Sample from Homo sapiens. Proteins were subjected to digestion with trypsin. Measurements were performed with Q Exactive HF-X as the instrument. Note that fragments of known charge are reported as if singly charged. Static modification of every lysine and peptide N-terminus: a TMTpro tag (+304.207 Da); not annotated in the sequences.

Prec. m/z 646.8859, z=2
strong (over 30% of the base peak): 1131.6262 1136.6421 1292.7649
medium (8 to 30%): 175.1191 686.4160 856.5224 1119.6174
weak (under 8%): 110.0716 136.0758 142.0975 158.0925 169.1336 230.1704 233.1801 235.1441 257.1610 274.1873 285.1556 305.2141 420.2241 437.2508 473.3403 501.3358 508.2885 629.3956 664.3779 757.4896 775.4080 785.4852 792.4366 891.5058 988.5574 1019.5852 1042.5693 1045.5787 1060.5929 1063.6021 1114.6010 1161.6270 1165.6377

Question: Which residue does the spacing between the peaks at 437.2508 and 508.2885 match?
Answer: Taking the difference yields 71.0377, in agreement with alanine (A), residue mass 71.0371.

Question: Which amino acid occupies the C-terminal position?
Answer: Arginine, symbol R.

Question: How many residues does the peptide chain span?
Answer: Residue count: 9.

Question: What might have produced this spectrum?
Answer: PVQGVAYVR
Assignment confidence: 99%
Could also be: none found

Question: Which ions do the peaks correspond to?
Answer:
  175.1191 y1
  274.1873 y2
  437.2508 y3
  508.2885 y4
  664.3779 y6
  792.4366 y7
  891.5058 y8
  501.3358 b2
  629.3956 b3
  686.4160 b4
  785.4852 b5
  856.5224 b6
  1019.5852 b7
  158.0925 y1-17
  257.1610 y2-17
  420.2241 y3-17
  775.4080 y7-17
  473.3403 a2
  757.4896 a5
  1292.7649 parent
  285.1556 int. VQG
  136.0758 imm(Y)
  305.2141 tag ion

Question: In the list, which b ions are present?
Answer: b2, b3, b4, b5, b6 and b7.

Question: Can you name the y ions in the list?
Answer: y1, y2, y3, y4, y6, y7 and y8.

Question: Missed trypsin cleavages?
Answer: No, none.